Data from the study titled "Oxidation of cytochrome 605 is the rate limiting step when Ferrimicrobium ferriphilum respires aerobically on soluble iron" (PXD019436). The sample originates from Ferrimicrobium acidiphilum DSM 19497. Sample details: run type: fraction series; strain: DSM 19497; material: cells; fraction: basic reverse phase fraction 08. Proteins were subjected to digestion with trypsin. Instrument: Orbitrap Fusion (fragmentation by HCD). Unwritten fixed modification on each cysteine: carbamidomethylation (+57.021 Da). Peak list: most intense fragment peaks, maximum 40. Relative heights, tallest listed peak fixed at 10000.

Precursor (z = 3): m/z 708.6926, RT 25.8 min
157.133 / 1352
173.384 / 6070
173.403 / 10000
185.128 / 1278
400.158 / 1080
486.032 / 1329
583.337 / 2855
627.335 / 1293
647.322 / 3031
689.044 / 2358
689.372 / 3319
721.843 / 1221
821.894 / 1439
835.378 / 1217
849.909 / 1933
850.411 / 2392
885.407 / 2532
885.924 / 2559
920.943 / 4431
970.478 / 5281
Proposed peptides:
1) AIVAAGAREDMENNVASLHR, 90%
Mass error: +0.8 ppm; Explained intensity: 42%; Protein: ATP-dependent Clp protease adapter protein ClpS (clpS, A0A0D8FTN3); Residues: 66-85; Species: Ferrimicrobium acidiphilum; Neutral mass: 2123.056 Da
Fragment matches: 583.337: y5, 849.909: y15 2+, 920.943: y17 2+, 970.478: y18 2+, 647.322: y18 3+, 185.128: b2, 721.843: b14 2+, 850.411: b17 2+, 157.133: a2